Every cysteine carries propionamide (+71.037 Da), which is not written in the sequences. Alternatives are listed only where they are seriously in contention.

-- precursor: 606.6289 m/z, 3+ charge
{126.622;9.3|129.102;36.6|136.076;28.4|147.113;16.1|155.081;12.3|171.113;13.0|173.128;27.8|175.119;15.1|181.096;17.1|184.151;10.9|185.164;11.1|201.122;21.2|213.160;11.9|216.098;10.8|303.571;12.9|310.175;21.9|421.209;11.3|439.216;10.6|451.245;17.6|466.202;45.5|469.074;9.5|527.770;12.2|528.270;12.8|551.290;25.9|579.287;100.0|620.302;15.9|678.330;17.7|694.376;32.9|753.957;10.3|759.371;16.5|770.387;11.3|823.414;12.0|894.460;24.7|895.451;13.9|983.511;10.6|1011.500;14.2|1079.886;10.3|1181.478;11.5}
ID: HNDVIPTM[Oxidation]AEGVVEYK
ID confidence: confident
Other candidates: none
Molecular formula: C79H124N20O27S | Precursor error: -0.9 ppm | Cleavages seen: 8 of 15 | Protein match: Protein-serine/threonine kinase (PDK1, A0A3Q1LYU1) | Protein's organism: Bos taurus | Measured neutral mass: 1816.865 Da
Interpreted peaks: {"147.113": "y1", "310.175": "y2", "439.216": "y3", "694.376": "y6", "823.414": "y7", "894.460": "y8", "620.302": "y11++", "466.202": "b4", "579.287": "b5", "129.102": "y1-H2O", "421.209": "y3-H2O", "759.371": "b7-H2O", "551.290": "a5", "185.164": "int. VI-CO", "213.160": "int. VI", "136.076": "immonium Y"}

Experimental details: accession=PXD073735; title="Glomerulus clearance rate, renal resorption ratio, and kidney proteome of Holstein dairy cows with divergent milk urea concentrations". Taxonomy: Bos taurus. Peptides were produced with trypsin as the protease. Spectra from Q Exactive HF.